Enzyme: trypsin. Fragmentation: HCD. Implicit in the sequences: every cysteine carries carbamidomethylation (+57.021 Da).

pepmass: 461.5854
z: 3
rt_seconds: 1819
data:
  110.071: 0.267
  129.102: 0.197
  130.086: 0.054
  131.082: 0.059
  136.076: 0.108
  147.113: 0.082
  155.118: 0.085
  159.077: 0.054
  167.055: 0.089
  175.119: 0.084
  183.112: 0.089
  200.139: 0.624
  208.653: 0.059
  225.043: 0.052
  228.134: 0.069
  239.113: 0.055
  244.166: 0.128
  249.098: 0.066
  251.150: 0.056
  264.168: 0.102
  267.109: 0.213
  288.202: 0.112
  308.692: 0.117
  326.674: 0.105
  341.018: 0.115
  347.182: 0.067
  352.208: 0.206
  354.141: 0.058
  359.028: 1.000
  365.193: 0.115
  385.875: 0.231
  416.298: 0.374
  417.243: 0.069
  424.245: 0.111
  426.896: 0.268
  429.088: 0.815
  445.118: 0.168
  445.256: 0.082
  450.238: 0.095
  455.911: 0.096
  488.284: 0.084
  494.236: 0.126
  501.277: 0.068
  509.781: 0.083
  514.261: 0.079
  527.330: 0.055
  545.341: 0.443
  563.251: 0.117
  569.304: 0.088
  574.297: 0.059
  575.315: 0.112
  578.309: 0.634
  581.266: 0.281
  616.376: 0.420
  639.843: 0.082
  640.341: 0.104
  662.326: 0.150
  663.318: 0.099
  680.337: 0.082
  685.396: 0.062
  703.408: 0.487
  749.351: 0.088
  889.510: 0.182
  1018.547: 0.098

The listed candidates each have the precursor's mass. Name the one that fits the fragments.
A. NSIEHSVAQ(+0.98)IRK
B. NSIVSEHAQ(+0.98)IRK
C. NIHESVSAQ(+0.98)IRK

Candidate C, NIHESVSAQ(+0.98)IRK.

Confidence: very strong, 99%
Marked peaks: y10++ at 578.31, a2 at 200.14, y6 at 703.41, y4 at 545.34, y5 at 616.38, y3 at 416.30, b5 at 581.27, immonium H at 110.07, y10+++ at 385.88, int. HE at 267.11, y6++ at 352.21, y1-H2O at 129.10, y8 at 889.51, b6-H2O at 662.33, b4 at 494.24, b5-H2O at 563.25, y5++ at 308.69, b3 at 365.19, y9 at 1018.55, prec-NH3+++ at 455.91, b7-H2O at 749.35, y10-H2O++ at 569.30, y9++ at 509.78, y1 at 147.11, y8++ at 445.26, b6 at 680.34, b2 at 228.13, b3-H2O at 347.18, int. HE-H2O at 249.10, y6-H2O at 685.40, int. SA-CO at 131.08, y3++ at 208.65, int. HES at 354.14, int. IH at 251.15, int. HE-CO at 239.11, y4-H2O at 527.33, int. SA at 159.08, y1-NH3 at 130.09